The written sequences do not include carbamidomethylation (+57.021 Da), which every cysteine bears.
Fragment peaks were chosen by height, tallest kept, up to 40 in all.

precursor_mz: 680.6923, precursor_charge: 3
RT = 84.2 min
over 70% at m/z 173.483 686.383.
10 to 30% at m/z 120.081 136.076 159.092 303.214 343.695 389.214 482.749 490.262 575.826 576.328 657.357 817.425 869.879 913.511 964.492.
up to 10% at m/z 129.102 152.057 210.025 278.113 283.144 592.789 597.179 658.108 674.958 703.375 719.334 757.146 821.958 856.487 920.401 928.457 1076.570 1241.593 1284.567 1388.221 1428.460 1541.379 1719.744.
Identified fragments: 686.383 -> y6, 136.076 -> immonium Y, 913.511 -> y9, 343.695 -> y6 2+, 490.262 -> y4, 120.081 -> immonium F, 964.492 -> b9, 817.425 -> b8, 482.749 -> b9 2+, 389.214 -> y3, 1241.593 -> b12, 703.375 -> b7, 1076.570 -> y10, 129.102 -> y1-H2O, 856.487 -> y8, 278.113 -> int. YGG, 592.789 -> b11 2+
Top hit: M[Oxidation]KGVTIGNFYGGIPVTQNK
Confidence in the match: near certain, 99%
Modifications: oxidation on M1
Bond coverage: 9 of 18
Protein: RNA helicase (CHLRE_17g719000v5, A8JIJ1)
Protein's organism: Chlamydomonas reinhardtii
Measured neutral mass: 2039.055 Da

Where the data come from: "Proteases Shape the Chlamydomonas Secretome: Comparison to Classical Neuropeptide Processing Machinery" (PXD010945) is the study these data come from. The sample comes from Chlamydomonas reinhardtii. Recorded for this sample: material: soluble secretome of mating gametes; extract: SDS-PAGE gel slice, tryptic digest. The digesting enzyme was trypsin. Acquisition details: instrument Orbitrap Fusion, fragmentation HCD.